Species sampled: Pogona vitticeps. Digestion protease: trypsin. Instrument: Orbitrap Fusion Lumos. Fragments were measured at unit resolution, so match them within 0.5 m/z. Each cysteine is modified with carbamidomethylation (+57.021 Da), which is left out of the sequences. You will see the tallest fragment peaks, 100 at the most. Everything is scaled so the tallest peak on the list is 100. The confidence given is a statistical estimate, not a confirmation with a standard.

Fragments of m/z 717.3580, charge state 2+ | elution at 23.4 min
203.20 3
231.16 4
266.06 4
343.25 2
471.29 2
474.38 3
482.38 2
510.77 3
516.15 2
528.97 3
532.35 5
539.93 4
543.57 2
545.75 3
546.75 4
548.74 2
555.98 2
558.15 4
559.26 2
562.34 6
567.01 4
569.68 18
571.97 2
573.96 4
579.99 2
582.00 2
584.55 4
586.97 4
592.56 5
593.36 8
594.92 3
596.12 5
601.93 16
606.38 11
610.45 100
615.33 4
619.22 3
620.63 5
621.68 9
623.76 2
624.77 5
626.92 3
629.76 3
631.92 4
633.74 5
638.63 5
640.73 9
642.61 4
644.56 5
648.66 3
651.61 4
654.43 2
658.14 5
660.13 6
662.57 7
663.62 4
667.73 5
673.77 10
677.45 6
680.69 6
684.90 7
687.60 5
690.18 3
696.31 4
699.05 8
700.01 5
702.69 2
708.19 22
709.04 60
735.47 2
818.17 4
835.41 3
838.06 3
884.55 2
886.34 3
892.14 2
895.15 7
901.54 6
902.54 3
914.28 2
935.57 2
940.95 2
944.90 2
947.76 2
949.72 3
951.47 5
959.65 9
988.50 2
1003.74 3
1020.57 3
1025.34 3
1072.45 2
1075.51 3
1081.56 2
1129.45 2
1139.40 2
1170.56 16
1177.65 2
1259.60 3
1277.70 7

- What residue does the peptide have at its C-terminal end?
  Arginine, i.e. R.

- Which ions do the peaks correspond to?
  343.25: b3 | 471.29: b5 | 532.35: y4 | 610.45: y11++ | 708.19: precursor-H2O++ | 835.41: y7 | 884.55: b9-H2O | 988.50: a10 | 1020.57: y9 | 1259.60: b12

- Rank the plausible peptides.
  VDQAGKSSENRSR 0.99

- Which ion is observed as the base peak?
  For m/z 610.45, the assignment is y11++: the last 11 residues (QAGKSSENRSR), charge 2+.

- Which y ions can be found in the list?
  y4, y7, y9 and y11.

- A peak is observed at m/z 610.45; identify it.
  Identity of m/z 610.45: y11++ - the last 11 residues (QAGKSSENRSR), charge 2+.